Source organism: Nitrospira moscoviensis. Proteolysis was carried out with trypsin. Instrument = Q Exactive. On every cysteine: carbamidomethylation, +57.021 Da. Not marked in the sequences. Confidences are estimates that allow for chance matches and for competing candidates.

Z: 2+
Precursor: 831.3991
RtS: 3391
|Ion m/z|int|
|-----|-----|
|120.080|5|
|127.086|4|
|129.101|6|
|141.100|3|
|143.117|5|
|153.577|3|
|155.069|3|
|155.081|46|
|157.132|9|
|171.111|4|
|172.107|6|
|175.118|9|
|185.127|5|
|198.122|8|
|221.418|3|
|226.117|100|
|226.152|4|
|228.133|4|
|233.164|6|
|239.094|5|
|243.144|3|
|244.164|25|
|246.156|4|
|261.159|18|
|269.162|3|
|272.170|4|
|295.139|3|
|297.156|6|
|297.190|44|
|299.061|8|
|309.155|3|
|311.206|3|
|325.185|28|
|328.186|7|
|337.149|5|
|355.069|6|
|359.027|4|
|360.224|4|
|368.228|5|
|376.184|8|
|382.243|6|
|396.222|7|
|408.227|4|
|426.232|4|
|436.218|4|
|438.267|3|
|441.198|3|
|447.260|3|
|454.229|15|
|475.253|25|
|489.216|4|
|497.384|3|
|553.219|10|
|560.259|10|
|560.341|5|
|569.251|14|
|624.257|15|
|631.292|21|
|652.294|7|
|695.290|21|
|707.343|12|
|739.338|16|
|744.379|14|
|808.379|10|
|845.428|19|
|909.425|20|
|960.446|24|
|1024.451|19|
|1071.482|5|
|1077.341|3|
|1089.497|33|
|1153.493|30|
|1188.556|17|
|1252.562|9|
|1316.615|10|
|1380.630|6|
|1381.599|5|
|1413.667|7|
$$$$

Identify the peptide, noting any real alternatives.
{"IAPGAVEDTLAACM(+15.99)AR": 0.99}

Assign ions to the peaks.
  157.132 a2
  175.118 y1
  185.127 b2
  226.117 int. APG
  228.133 int. GAV
  246.156 y2
  297.156 int. APGA
  325.185 int. PGAV
  454.229 int. PGAVE
  553.219 y4
  560.259 y5-CH4SO
  569.251 int. PGAVED
  624.257 y5
  631.292 y6-CH4SO
  695.290 y6
  707.343 y14-CH4SO 2+
  739.338 y14 2+
  744.379 y7-CH4SO
  808.379 y7
  845.428 y8-CH4SO
  909.425 y8
  960.446 y9-CH4SO
  1024.451 y9
  1089.497 y10-CH4SO
  1153.493 y10
  1188.556 y11-CH4SO
  1252.562 y11
  1316.615 y13-CH4SO
  1380.630 y13
  1413.667 y14-CH4SO

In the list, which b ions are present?
b2.

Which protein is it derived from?
Lipoprotein (NITMOv2_4012, A0A0K2GHH9), residues 48 to 63.

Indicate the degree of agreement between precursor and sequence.
The theoretical value, m/z 831.4029, yields a relative error of -4.6 ppm.